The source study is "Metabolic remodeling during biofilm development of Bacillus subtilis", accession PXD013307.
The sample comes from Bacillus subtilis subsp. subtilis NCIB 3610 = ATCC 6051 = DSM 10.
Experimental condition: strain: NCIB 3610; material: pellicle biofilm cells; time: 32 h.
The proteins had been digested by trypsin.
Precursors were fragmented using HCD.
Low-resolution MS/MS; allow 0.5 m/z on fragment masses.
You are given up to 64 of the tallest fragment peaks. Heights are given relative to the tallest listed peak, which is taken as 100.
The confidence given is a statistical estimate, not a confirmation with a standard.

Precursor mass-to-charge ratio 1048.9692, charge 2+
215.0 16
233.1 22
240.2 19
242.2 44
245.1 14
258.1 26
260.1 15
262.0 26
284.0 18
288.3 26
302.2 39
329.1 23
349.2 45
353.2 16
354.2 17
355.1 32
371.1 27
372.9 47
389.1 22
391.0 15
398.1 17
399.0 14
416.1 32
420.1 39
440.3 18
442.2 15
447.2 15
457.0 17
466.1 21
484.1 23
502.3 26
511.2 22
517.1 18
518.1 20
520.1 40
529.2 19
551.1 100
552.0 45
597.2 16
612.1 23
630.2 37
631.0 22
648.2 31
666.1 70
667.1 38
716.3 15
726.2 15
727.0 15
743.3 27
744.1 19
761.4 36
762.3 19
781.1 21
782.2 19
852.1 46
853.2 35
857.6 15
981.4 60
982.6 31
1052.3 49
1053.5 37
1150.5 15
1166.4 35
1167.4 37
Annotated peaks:
215.0 b2-H2O
233.1 b2
245.1 y2-NH3
262.0 y2
349.2 y3
391.0 b4
420.1 y4
502.3 b5-H2O
520.1 b5
551.1 y5
552.0 y5 isotope
612.1 y12^2+
630.2 b6-H2O
648.2 b6
666.1 y6
667.1 y6 isotope
743.3 b7-H2O
761.4 b7
762.3 b7 isotope
781.1 y7
852.1 y8
981.4 y9
982.6 y9 isotope
1052.3 y10
1053.5 y10 isotope
1166.4 y11
Proposed sequence: MTSAEQLLGNAEADDMASSR
Conf.: 99%
Mods: none | Calculated mass: 2095.9150 Da | Share of listed intensity explained: 53% | Bonds covered: 16 of 19 | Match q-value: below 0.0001 | From protein: Polyketide synthase PksN (pksN, O31782) | Residues: 1618-1637 | Precursor neutral mass: 2095.924 Da | Order not fixed by the main ion series: M1-T2, S3-A4, S19-R20